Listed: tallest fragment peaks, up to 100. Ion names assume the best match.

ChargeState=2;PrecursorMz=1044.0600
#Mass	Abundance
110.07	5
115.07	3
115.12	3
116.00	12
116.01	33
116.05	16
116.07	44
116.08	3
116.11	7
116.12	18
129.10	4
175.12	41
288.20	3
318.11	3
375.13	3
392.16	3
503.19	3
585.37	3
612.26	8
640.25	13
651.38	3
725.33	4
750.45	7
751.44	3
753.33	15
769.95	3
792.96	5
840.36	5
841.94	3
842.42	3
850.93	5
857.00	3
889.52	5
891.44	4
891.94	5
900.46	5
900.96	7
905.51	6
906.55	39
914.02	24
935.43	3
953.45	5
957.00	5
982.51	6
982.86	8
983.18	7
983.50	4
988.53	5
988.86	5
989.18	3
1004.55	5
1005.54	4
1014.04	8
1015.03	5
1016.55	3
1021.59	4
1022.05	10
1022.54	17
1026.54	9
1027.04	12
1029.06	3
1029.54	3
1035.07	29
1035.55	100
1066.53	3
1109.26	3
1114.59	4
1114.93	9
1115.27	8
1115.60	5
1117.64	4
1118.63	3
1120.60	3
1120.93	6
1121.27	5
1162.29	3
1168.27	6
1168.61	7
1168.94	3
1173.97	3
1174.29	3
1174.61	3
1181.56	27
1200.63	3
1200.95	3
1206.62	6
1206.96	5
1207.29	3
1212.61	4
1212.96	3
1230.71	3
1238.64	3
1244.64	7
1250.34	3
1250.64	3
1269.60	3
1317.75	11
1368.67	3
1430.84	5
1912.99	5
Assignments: 110.07 is imm H, 175.12 is y1+, 288.20 is y2+, 375.13 is b3+, 503.19 is b4+, 612.26 is a5+, 640.25 is b5+, 651.38 is y5+, 750.45 is y6+, 753.33 is b6+, 792.96 is y13++, 840.36 is b7+, 842.42 is b14-NH3++, 850.93 is b14++, 857.00 is y14++, 889.52 is y7-NH3+, 891.44 is b15-H2O++, 891.94 is b15-NH3++, 900.46 is b15++, 900.96 is b15++ isotope, 905.51 is y15-NH3++, 906.55 is y7+, 914.02 is y15++, 935.43 is b8-H2O+, 953.45 is b8+, 957.00 is b16++, 1004.55 is y8-NH3+, 1021.59 is y8+, 1035.07 is precursor-H2O++, 1035.55 is precursor-NH3++, 1066.53 is b9+, 1117.64 is y9-NH3+, 1181.56 is b10+, 1230.71 is y10-NH3+, 1317.75 is y11-NH3+, 1430.84 is y12-NH3+, 1912.99 is b16+
Best match: MENQHLSLLDRVYTVLR
Estimated confidence: 0.99
PTMs: none | Elemental formula: C91H151N27O27S | Monoisotopic mass: 2086.0993 Da | Precursor mass error: +2.9 ppm | Explained intensity: 52% | Backbone bonds with an ion: 14 of 16 | Protein match: YbjN domain-containing protein (Amuc_1940, B2UNN7) | Protein positions: 1-17 | Precursor neutral mass: 2086.105 Da

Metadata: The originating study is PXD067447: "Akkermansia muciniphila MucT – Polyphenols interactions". Species of origin: Akkermansia muciniphila ATCC BAA-835. Recorded for this sample: strain: MucT (ATCC BAA-835); material: cells; medium: basal medium; treatment: vehicle control; time: 21 h. The enzyme used for digestion was trypsin. Fragment spectra were generated by HCD and measured on Orbitrap Exploris 480.